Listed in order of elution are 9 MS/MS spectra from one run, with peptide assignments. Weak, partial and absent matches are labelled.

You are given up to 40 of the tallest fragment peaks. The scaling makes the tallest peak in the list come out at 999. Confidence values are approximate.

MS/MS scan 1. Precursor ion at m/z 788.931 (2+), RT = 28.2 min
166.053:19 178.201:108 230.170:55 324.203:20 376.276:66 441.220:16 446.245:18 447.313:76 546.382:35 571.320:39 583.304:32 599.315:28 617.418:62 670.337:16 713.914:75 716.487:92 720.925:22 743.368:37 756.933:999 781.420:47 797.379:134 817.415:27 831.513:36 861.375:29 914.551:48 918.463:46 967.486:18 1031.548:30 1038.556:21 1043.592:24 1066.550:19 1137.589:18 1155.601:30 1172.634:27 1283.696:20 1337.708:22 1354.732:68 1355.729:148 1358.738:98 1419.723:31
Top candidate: LAREEM(ox)DVAVAK(tmt), probability 0.99
Mods: oxidation on M6 and a TMT 6/10/11-plex tag on K12; Share of listed intensity explained: 66%; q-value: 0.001; Protein: Bifunctional coenzyme A synthase (Coasy, Q9DBL7)
Matched peaks: [(230.17, "cleaved tag"), (324.20, "b3-NH3"), (376.28, "y1"), (447.31, "y2"), (546.38, "y3"), (571.32, "a5"), (599.32, "b5"), (617.42, "y4"), (716.49, "y5"), (756.93, "p-CH4SO^2"), (797.38, "b7-CH4SO"), (831.51, "y6"), (861.38, "b7"), (914.55, "y7-CH4SO"), (967.49, "b9-CH4SO"), (1043.59, "y8-CH4SO"), (1066.55, "b10-CH4SO"), (1137.59, "b11-CH4SO"), (1172.63, "y9-CH4SO")]

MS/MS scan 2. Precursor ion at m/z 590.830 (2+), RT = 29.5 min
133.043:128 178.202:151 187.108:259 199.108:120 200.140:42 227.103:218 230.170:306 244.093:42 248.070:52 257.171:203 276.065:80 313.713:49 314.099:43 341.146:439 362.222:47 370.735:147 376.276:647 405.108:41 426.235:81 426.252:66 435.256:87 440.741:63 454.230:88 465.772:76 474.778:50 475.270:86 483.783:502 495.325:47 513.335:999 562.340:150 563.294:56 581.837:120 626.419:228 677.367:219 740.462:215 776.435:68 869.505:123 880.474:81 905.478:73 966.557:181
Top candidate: DVPENLHK(tmt), probability 0.99
Mods: a TMT 6/10/11-plex tag on K8; Share of listed intensity explained: 73%; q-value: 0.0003; Protein: Endoribonuclease LACTB2 (Lactb2, Q99KR3)
Matched peaks: [(187.11, "a2"), (199.11, "internal-PE-CO"), (227.10, "internal-PE"), (230.17, "cleaved tag"), (244.09, "internal-EN"), (341.15, "internal-PEN"), (362.22, "y4-NH3^2"), (370.74, "y4^2"), (376.28, "y1"), (426.25, "y5-H2O^2"), (435.26, "y5^2"), (454.23, "internal-PENL"), (474.78, "y6-H2O^2"), (475.27, "y6-NH3^2"), (483.78, "y6^2"), (495.33, "y2-H2O"), (513.34, "y2"), (626.42, "y3"), (740.46, "y4"), (869.51, "y5"), (966.56, "y6")]

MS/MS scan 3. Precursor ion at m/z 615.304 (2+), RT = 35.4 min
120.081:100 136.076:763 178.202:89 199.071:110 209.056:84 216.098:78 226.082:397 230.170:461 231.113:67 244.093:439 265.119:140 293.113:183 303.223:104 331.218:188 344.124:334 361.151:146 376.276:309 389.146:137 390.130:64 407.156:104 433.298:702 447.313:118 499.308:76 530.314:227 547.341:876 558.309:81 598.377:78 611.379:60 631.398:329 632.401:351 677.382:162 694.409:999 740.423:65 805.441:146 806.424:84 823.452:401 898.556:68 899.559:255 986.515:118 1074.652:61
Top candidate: ENYEFNGK(tmt), probability 0.99
Mods: a TMT 6/10/11-plex tag on K8; Share of listed intensity explained: 72%; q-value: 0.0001; Protein: Long-chain fatty acid transport protein 2 (Slc27a2, O35488)
Matched peaks: [(120.08, "Imm-F"), (136.08, "Imm-Y"), (216.10, "a2"), (226.08, "b2-H2O"), (230.17, "cleaved tag"), (244.09, "b2"), (265.12, "internal-YE-CO"), (293.11, "internal-YE"), (376.28, "y1"), (389.15, "b3-H2O"), (390.13, "b3-NH3"), (407.16, "b3"), (433.30, "y2"), (530.31, "y3-NH3"), (547.34, "y3"), (677.38, "y4-NH3"), (694.41, "y4"), (805.44, "y5-H2O"), (806.42, "y5-NH3"), (823.45, "y5"), (986.52, "y6")]

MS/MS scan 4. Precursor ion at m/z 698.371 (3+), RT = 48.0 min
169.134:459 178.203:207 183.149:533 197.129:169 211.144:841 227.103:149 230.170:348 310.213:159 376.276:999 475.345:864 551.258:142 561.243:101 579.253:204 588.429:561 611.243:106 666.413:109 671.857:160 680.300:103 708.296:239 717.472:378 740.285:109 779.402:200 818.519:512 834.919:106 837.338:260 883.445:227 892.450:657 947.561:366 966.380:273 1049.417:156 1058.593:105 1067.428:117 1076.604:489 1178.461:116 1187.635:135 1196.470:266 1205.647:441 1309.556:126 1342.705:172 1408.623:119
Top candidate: LPVPEAGSHEEETELVK(tmt), probability 0.99
Mods: a TMT 6/10/11-plex tag on K17; Share of listed intensity explained: 78%; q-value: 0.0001; Protein: Torsin-1A-interacting protein 2 (Tor1aip2, Q8BYU6)
Matched peaks: [(169.13, "internal-PV-CO"), (183.15, "a2"), (197.13, "internal-PV"), (211.14, "b2"), (227.10, "internal-PE"), (230.17, "cleaved tag"), (310.21, "b3"), (376.28, "y1"), (475.35, "y2"), (579.25, "internal-PEAGSH"), (588.43, "y3"), (671.86, "y9^2"), (717.47, "y4"), (779.40, "y12^2"), (818.52, "y5"), (834.92, "y13-H2O^2"), (883.45, "y14-H2O^2"), (892.45, "y14^2"), (947.56, "y6"), (1058.59, "y7-H2O"), (1076.60, "y7"), (1187.64, "y8-H2O"), (1205.65, "y8"), (1342.71, "y9")]

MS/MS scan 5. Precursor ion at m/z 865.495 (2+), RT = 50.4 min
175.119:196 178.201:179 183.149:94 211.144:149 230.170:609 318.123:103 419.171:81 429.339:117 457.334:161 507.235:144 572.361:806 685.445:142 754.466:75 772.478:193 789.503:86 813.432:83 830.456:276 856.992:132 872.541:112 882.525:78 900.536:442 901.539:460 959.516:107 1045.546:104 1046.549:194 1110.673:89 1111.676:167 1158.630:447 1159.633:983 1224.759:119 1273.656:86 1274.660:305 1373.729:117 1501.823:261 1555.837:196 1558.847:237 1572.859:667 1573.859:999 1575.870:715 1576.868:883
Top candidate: K(tmt)VDLSQPLIATC(cam)R, probability 0.70; else (tmt)-KVDLSQPLIATC(cam)R, probability 0.25
Localization is not certain.
Protein: Thiosulfate sulfurtransferase (Tst, P52196)
Matched peaks for the leading candidate: [(175.12, "y1"), (230.17, "cleaved tag"), (318.12, "y2-NH3"), (419.17, "y3-NH3"), (429.34, "a2"), (457.33, "b2"), (507.24, "y4"), (572.36, "b3"), (685.45, "b4"), (754.47, "b5-H2O"), (772.48, "b5"), (813.43, "y7-NH3"), (830.46, "y7"), (872.54, "a6"), (882.53, "b6-H2O"), (900.54, "b6"), (901.54, "b6 iso1"), (1045.55, "y9"), (1110.67, "b8"), (1158.63, "y10"), (1273.66, "y11")]

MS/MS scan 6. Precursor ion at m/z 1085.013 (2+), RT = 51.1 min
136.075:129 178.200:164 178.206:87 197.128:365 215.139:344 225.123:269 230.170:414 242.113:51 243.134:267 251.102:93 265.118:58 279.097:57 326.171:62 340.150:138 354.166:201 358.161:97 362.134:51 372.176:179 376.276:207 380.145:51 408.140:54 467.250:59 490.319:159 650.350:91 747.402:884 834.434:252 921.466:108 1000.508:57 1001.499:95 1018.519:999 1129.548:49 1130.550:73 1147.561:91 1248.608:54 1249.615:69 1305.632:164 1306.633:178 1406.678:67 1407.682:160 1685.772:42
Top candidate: EIEIDYTGTEPSSPC(cam)NK(tmt), probability 0.99
Mods: carbamidomethylation on C15 and a TMT 6/10/11-plex tag on K17; Share of listed intensity explained: 85%; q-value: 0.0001; Protein: Cell cycle control protein 50A (Tmem30a, Q8VEK0)
Matched peaks: [(136.08, "Imm-Y"), (215.14, "a2"), (225.12, "b2-H2O"), (230.17, "cleaved tag"), (243.13, "b2"), (251.10, "internal-DY-CO"), (265.12, "internal-YT"), (279.10, "internal-DY"), (340.15, "internal-EID-H2O"), (354.17, "b3-H2O"), (358.16, "internal-EID"), (362.13, "internal-DYT-H2O"), (372.18, "b3"), (376.28, "y1"), (380.15, "internal-DYT"), (467.25, "b4-H2O"), (490.32, "y2"), (650.35, "y3"), (747.40, "y4"), (834.43, "y5"), (921.47, "y6"), (1000.51, "y7-H2O"), (1001.50, "y7-NH3"), (1018.52, "y7"), (1129.55, "y8-H2O"), (1147.56, "y8"), (1248.61, "y9"), (1249.62, "y9 iso1"), (1305.63, "y10"), (1306.63, "y10 iso1"), (1406.68, "y11")]

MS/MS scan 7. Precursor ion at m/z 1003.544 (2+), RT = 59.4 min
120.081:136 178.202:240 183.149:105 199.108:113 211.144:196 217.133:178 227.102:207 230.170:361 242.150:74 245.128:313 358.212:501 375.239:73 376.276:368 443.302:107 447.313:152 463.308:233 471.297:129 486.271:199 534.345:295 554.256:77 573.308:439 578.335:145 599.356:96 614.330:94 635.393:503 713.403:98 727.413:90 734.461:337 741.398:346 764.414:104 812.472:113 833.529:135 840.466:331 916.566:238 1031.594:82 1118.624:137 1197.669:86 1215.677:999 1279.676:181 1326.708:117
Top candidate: LPFLQQPSDM(ox)VVTSAK(tmt), probability 0.95
Mods: oxidation on M10 and a TMT 6/10/11-plex tag on K16; Share of listed intensity explained: 62%; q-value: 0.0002; Protein: Perilipin-5 (Plin5, Q8BVZ1)
Matched peaks: [(120.08, "Imm-F"), (183.15, "a2"), (211.14, "b2"), (230.17, "cleaved tag"), (358.21, "b3"), (376.28, "y1"), (443.30, "a4"), (447.31, "y2"), (471.30, "b4"), (486.27, "internal-PFLQ"), (534.35, "y3"), (599.36, "b5"), (614.33, "internal-PFLQQ"), (635.39, "y4"), (727.41, "b6"), (734.46, "y5"), (833.53, "y6"), (916.57, "y7-CH4SO"), (1031.59, "y8-CH4SO"), (1118.62, "y9-CH4SO"), (1215.68, "y10-CH4SO"), (1279.68, "y10")]

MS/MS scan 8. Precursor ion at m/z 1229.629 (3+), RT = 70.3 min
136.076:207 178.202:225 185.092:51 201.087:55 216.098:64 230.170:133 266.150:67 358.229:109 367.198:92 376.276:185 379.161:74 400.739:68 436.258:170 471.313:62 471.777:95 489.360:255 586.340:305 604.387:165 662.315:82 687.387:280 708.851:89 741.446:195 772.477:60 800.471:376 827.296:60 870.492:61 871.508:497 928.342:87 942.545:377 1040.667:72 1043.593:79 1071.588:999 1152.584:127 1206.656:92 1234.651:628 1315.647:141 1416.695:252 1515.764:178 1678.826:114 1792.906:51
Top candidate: (tmt)-QIDTLAAEYPSVTNYLYVTYN(-nh3)GQEHDIK(tmt), probability 0.70
Matched peaks: [(136.08, "Imm-Y"), (185.09, "internal-PS"), (201.09, "internal-AE"), (216.10, "internal-TN"), (230.17, "cleaved tag"), (358.23, "b1"), (376.28, "y1"), (379.16, "internal-TNY"), (471.31, "b2"), (489.36, "y2"), (586.34, "b3"), (604.39, "y3"), (662.32, "internal-PSVTNY"), (687.39, "b4"), (708.85, "y10^2"), (741.45, "y4"), (772.48, "a5"), (800.47, "b5"), (870.49, "y5"), (871.51, "b6"), (942.55, "b7"), (1043.59, "a8"), (1071.59, "b8"), (1152.58, "y8"), (1206.66, "a9"), (1234.65, "b9"), (1315.65, "y9"), (1416.70, "y10"), (1515.76, "y11"), (1678.83, "y12")]

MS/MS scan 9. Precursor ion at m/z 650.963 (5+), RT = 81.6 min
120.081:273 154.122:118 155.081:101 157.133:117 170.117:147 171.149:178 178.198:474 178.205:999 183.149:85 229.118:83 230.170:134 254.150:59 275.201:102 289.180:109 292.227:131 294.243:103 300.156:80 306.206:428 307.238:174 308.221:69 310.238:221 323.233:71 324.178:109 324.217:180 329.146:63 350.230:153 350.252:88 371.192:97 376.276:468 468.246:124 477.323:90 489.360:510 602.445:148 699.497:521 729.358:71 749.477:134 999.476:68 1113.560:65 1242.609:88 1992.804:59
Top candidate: ADIALVELLYHVEELDPGVVDNFPLLK(tmt), probability 0.60
Matched peaks: [(120.08, "Imm-F"), (230.17, "cleaved tag"), (254.15, "internal-PGV"), (300.16, "b3"), (329.15, "internal-VDN"), (350.25, "y4^2"), (371.19, "b4"), (376.28, "y1"), (468.25, "internal-PGVVD"), (489.36, "y2"), (602.45, "y3"), (699.50, "y4")]

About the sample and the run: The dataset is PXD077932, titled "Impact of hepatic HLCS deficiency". Species sampled: Mus musculus. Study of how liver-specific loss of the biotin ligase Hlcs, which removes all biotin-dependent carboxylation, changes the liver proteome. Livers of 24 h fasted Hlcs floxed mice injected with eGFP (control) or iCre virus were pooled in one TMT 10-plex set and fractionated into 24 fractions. Experimental condition: run type: fraction series; material: liver; genotype: Hlcs floxed; time: 24 h fasted; tmt mix: eGFP-injected control and iCre-injected Hlcs liver knockout; fraction: 5. The enzyme used for digestion was trypsin. MS instrument: Orbitrap Fusion Lumos | fragmentation: HCD.